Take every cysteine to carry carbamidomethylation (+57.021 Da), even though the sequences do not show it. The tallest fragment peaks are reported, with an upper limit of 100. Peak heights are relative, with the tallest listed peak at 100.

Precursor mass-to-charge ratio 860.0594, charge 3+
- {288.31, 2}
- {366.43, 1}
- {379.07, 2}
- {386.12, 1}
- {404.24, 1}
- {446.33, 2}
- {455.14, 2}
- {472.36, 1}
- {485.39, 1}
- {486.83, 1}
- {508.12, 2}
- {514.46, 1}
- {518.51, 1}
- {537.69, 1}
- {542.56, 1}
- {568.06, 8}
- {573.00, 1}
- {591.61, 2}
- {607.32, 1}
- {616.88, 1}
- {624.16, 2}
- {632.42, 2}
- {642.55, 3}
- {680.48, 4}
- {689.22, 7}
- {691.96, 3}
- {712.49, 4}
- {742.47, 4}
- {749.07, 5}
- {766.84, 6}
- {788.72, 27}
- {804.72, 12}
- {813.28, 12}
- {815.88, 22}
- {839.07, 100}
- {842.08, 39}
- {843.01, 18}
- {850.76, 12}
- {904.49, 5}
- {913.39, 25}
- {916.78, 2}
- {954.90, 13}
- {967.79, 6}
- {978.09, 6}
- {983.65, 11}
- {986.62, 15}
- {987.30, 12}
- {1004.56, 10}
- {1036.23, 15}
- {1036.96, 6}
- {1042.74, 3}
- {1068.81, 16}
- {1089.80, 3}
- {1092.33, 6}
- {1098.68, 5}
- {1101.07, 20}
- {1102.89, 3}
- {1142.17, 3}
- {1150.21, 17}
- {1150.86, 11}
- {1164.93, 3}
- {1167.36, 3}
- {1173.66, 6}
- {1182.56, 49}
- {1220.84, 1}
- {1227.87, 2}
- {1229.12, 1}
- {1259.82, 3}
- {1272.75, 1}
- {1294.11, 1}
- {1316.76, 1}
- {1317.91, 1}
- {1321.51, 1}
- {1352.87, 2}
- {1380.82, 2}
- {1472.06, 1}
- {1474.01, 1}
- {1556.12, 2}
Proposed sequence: SQYEVM[Oxidation]AEQNRKDAEAW[Oxidation]FTSR (65%)
Matched peaks: y5 712.49, y8 983.65, y9 1098.68, y11²⁺ 691.96, y12²⁺ 749.07, y13²⁺ 813.28, y15²⁺ 913.39, y16²⁺ 986.62, y17²⁺ 1036.23, y19³⁺ 788.72, b4 508.12, y13-NH3²⁺ 804.72, b19-H2O²⁺ 1150.21

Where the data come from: Sample from Homo sapiens. The sample: strain: MCF-7; material: cells; extract: immunoprecipitate, in-gel trypsin digest. Digestion: trypsin. The fragment scans are low resolution (about ±0.5 m/z).